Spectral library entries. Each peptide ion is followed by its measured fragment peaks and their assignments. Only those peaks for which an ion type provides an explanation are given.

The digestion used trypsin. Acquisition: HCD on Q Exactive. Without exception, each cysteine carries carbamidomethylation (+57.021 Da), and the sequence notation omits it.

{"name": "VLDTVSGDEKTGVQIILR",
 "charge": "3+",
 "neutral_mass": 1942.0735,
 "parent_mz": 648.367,
 "mz_values": [173.13, 175.12, 183.11, 185.16, 189.09, 199.07, 201.12, 213.16, 217.08, 229.12, 260.09, 288.20, 298.14, 302.10, 312.15, 316.15, 328.19, 330.17, 389.13, 401.29, 411.22, 429.23, 514.37, 578.86, 642.43, 664.88, 708.40, 757.93, 798.52, 808.45, 856.96, 857.46, 865.97, 899.57, 922.51, 1027.66, 1156.70, 1328.76, 1415.79],
 "intensity_values": [12, 23, 7, 100, 7, 8, 61, 40, 24, 72, 12, 11, 18, 8, 9, 7, 16, 9, 9, 12, 14, 11, 12, 9, 21, 13, 51, 18, 39, 21, 9, 13, 51, 65, 16, 19, 11, 14, 21],
 "ion": ["int. TV-CO", "y1", "int. TV-H2O", "a2", "int. DT-CO", "int. DT-H2O", "int. TV", "b2", "int. DT", "int. LD", "int. SGD", "y2", "int. DTV-H2O", "int. GDE", "int. LDT-H2O", "int. DTV", "b3", "int. LDT", "int. SGDE", "y3", "b4-H2O", "b4", "y4", "y10++", "y5", "y12++", "y13++", "y14++", "y7", "y15++", "y16-H2O++", "y16-H2O++ iso1", "y16++", "y8", "y17++", "y9", "y10", "y12", "y13"]}
Estimated confidence: 99%